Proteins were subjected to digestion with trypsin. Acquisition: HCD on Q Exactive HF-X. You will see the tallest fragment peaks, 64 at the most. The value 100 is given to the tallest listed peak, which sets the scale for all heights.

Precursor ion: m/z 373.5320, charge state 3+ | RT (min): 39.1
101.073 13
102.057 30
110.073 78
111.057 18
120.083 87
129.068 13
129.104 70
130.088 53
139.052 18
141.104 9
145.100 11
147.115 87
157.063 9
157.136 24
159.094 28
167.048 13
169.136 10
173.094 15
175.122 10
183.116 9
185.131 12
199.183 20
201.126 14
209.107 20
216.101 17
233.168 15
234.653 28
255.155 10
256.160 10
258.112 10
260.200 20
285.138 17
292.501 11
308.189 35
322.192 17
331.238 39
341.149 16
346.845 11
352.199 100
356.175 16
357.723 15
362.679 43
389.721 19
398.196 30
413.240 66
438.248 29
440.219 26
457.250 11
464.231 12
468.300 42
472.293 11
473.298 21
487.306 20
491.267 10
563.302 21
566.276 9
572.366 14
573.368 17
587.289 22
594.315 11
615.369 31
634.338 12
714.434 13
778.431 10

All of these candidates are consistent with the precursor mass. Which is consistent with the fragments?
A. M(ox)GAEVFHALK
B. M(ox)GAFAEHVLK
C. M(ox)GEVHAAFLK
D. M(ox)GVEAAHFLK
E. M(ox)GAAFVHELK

Option A. b and y ions matched to peaks: 9 for A, 2 for B, 2 for C, 4 for D and 2 for E.

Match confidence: firm
Annotated peaks:
352.199  precursor-64^3
120.083  imm(F)
147.115  y1
110.073  imm(H)
129.104  y1-18
413.240  y7-18^2
130.088  y1-17
468.300  y4
331.238  y3
308.189  y5^2
615.369  y5
102.057  imm(E)
234.653  y4^2
440.219  b5-64
587.289  b6-64
260.200  y2
322.192  HAL internal
356.175  FHA internal
341.149  b4-64
357.723  y6^2
714.434  y6
258.112  GAE internal